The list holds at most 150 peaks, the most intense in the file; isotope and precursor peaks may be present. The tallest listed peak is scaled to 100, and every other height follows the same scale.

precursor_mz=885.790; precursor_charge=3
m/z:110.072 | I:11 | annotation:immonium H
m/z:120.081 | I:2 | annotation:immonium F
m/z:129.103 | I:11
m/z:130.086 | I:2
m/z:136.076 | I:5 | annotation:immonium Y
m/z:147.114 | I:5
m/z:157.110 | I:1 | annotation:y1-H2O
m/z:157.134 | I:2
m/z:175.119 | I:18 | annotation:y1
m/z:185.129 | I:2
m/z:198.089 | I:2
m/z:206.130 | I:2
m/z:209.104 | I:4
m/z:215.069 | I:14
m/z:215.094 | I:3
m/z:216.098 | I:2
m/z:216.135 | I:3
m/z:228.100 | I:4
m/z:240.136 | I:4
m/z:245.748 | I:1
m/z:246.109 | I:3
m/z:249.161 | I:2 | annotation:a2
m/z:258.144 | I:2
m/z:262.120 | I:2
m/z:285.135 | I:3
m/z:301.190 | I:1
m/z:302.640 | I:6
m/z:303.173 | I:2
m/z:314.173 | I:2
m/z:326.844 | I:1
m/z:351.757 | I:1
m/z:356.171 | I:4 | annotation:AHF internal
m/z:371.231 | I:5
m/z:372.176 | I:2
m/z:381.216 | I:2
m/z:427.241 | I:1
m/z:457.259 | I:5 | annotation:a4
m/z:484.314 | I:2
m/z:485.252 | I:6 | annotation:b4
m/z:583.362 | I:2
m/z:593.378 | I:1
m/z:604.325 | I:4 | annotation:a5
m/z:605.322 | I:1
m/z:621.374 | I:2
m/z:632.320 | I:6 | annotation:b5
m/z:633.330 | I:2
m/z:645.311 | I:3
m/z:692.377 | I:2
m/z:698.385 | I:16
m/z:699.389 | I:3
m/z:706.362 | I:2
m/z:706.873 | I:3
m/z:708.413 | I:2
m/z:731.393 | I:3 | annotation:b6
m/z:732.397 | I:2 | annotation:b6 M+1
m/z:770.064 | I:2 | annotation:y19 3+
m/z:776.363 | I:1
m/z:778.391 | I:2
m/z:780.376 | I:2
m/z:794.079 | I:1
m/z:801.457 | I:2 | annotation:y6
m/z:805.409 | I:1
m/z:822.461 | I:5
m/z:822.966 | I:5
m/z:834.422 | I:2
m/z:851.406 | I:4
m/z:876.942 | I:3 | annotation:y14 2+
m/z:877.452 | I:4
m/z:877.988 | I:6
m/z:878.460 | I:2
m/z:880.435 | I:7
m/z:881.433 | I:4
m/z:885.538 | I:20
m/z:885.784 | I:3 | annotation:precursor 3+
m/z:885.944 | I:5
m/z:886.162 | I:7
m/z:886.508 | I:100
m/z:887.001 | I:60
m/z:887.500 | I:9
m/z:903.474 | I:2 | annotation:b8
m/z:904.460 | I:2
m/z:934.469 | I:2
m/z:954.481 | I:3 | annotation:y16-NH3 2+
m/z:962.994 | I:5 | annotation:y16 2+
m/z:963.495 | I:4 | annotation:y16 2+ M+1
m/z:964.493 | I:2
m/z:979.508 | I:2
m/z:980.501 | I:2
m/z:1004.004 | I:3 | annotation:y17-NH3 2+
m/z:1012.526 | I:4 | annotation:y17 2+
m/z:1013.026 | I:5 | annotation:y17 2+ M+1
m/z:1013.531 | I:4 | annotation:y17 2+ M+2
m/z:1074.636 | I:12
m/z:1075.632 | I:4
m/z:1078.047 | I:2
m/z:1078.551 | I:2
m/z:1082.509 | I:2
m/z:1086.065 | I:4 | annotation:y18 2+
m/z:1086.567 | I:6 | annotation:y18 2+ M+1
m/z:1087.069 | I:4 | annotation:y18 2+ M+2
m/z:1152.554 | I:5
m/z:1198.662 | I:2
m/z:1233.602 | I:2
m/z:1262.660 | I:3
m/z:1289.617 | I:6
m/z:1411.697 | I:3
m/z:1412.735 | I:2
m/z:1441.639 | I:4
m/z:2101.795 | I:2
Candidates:
  LYAHFVTAPNPEWGRDEEVLRR: 0.85
PTMs: none
Protein match: PsbP C-terminal domain-containing protein (LOC100843794, I1I8E7)
Position in protein: 213-234
Observed mass: 2654.348 Da

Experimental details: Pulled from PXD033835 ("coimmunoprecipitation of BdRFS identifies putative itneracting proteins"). Organism(s): Brachypodium distachyon. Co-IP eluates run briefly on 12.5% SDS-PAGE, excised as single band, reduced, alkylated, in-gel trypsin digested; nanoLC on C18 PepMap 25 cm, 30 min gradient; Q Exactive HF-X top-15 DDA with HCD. Sample details: material: leaf; health: healthy; extract: co-immunoprecipitation eluate, in-gel trypsin digest. Proteolysis: trypsin. MS2 fragmentation method: HCD.